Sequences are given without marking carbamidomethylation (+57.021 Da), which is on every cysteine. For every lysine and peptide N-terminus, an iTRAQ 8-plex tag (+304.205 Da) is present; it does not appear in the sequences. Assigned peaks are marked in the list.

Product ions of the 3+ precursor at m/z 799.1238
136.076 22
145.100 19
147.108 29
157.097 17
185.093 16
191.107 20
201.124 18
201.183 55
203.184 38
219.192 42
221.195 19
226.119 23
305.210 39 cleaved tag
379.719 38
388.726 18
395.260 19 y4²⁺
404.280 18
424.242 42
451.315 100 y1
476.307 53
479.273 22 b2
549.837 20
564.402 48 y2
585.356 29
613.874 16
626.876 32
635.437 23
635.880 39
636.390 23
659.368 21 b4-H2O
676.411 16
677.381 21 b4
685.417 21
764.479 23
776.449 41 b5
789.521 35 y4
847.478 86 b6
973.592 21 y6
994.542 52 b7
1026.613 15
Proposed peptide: SSPTVAFVELSPSPQLK (firm)
PTMs: only the fixed ones | Error: -5.2 ppm | Intensity explained: 40% | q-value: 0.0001

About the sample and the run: Species of origin: Capra hircus. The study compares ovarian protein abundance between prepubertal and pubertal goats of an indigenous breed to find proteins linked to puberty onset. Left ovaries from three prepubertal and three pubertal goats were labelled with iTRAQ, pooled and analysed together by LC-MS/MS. Experimental condition: strain: Anhui white goat; material: ovary; itraq mix: prepubertal and pubertal ovaries. The proteins were cleaved with trypsin. The peptides were measured on Q Exactive HF.